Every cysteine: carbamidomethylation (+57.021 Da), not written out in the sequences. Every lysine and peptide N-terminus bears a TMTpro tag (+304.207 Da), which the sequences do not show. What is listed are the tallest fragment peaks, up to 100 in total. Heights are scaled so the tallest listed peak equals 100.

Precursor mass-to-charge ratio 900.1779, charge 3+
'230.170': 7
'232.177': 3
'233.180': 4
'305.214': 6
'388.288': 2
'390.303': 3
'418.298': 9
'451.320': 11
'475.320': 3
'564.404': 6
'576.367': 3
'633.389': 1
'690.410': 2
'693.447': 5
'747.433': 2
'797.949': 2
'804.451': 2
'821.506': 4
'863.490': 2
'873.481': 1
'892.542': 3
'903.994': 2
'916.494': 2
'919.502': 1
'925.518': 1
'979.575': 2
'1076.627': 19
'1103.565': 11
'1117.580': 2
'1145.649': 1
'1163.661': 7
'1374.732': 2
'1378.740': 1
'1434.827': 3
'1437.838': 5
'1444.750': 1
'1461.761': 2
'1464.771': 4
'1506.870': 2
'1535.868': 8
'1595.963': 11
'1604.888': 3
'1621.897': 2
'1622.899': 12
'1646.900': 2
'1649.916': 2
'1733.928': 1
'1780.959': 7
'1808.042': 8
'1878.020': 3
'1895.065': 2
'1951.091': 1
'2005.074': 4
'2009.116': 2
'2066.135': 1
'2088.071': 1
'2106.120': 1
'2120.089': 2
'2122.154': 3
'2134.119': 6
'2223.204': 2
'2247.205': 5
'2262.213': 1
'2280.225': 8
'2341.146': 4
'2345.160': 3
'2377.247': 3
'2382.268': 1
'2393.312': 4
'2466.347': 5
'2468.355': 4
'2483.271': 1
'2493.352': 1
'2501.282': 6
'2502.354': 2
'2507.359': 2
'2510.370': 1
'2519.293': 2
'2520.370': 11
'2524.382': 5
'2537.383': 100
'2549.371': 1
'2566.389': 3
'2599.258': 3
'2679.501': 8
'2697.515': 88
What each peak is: 305.214 (intact tag) | 390.303 (a(1)) | 418.298 (b(1)) | 451.320 (y(1)) | 475.320 (b(2)) | 564.404 (y(2)) | 576.367 (b(3)) | 633.389 (b(4)) | 690.410 (b(5)) | 693.447 (y(3)) | 747.433 (b(6)) | 804.451 (b(7)) | 821.506 (y(4)) | 873.481 (b(8)-H2O) | 892.542 (y(5)) | 903.994 (b(14)(2+)) | 979.575 (y(6)) | 1076.627 (y(7)) | 1103.565 (b(10)) | 1145.649 (y(8)-H2O) | 1163.661 (y(8)) | 1535.868 (b(11)) | 1595.963 (y(9)) | 1604.888 (b(12)-H2O) | 1622.899 (b(12)) | 1808.042 (y(11)) | 1878.020 (b(15)) | 1895.065 (y(12)) | 2009.116 (y(14)) | 2066.135 (y(15)) | 2106.120 (y(16)-NH3)
Peptide matches:
  LGTGGGGSPDKSPSAQELK 99%
Elemental formula: C98[13C]21H199N25[15N]6O38
Precursor error: -0.0 ppm
Taxon: Rattus norvegicus
Order not shown by the fragments: P9-D10

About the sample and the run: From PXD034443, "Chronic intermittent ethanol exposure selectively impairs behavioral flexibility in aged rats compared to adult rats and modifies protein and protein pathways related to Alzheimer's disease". Species of origin: Rattus norvegicus. Conditions of this sample: material: hippocampus; time: aged (70 weeks old at start); tmt mix: ethanol gavage and water gavage rats; fraction: 6. Peptides were produced with trypsin as the protease. The instrument in this experiment was Q Exactive HF.